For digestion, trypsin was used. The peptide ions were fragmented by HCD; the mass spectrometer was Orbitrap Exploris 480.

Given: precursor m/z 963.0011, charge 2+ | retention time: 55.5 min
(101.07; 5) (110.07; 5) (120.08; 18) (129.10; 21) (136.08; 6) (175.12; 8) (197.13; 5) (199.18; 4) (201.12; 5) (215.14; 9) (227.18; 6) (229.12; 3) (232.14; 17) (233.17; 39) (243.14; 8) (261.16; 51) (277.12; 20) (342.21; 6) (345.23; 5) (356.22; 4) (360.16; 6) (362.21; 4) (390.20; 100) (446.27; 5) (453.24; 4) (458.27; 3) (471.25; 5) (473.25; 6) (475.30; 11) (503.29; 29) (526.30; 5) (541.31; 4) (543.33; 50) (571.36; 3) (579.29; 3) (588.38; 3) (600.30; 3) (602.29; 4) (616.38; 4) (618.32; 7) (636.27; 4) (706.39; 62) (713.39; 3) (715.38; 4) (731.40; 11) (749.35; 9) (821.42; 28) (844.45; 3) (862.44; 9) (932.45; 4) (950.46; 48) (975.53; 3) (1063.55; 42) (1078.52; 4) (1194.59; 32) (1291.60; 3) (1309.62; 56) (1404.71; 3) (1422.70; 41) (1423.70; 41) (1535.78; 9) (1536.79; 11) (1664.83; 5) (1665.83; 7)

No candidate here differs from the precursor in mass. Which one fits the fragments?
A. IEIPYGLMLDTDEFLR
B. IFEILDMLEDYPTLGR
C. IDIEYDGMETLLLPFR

Candidate B: IFEILDMLEDYPTLGR. Matching b and y ions: 3 for A, 21 for B and 4 for C.

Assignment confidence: secure, 99%
Ions assigned: F immonium (120.08); Y immonium (136.08); y1 (175.12); internal TL-18 (197.13); internal IL-28 (199.18); internal LD-28 (201.12); internal TL (215.14); internal IL (227.18); internal LD (229.12); y2 (232.14); a2 (233.17); internal EI (243.14); b2 (261.16); internal FE (277.12); internal ILD (342.21); y3 (345.23); internal EIL (356.22); internal LDM (360.16); a3 (362.21); b3 (390.20); y4 (446.27); internal EILD (471.25); internal ILDM (473.25); a4 (475.30); b4 (503.29); y5-17 (526.30); y5 (543.33); a5 (588.38); b5 (616.38); y6 (706.39); b6-18 (713.39); b6 (731.40); y7 (821.42); b7 (862.44); y8-18 (932.45); y8 (950.46); b8 (975.53); y9 (1063.55); y10 (1194.59); y11-18 (1291.60); y11 (1309.62); y12 (1422.70); y12 isotope (1423.70); y13 (1535.78); y13 isotope (1536.79); y14 (1664.83); y14 isotope (1665.83)